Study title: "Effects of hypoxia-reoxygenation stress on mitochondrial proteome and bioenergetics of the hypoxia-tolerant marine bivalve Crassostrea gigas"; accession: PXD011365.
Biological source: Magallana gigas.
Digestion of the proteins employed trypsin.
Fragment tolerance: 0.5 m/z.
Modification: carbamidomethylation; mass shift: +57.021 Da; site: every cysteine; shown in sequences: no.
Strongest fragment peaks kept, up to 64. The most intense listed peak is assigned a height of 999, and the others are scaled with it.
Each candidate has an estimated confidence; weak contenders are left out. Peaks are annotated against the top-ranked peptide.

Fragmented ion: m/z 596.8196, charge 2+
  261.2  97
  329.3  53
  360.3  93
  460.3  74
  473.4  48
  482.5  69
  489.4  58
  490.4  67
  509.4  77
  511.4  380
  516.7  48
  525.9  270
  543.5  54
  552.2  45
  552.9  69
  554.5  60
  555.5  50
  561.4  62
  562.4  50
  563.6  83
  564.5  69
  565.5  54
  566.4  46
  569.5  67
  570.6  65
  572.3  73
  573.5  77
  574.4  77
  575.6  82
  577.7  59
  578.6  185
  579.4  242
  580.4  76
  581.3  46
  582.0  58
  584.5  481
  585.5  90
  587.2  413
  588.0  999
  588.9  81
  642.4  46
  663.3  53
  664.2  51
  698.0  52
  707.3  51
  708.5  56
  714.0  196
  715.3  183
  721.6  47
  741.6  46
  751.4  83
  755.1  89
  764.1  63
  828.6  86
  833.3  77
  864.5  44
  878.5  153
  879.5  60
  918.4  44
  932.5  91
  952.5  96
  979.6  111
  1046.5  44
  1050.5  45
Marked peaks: 261.2 y2 +NK, 360.3 y3 +V, 473.4 y4 +L, 587.2 y5 +N, 715.3 y6 +Q, 878.5 y7 +Y, 979.6 y8 +T, 1050.5 y9 +A, 525.9 y9++, 833.3 b8, 932.5 b9 +V, 1046.5 b10 +N, 460.3 b5-H2O, 588.0 precursor-H2O++, 879.5 y7 isotope
ID: AAATYQNLVNK
Confidence: very strong
Mods: none; Calculated mass: 1191.6248 Da; Intensity explained: 39%; Backbone bonds with an ion: 9 of 10; Observed mass: 1191.625 Da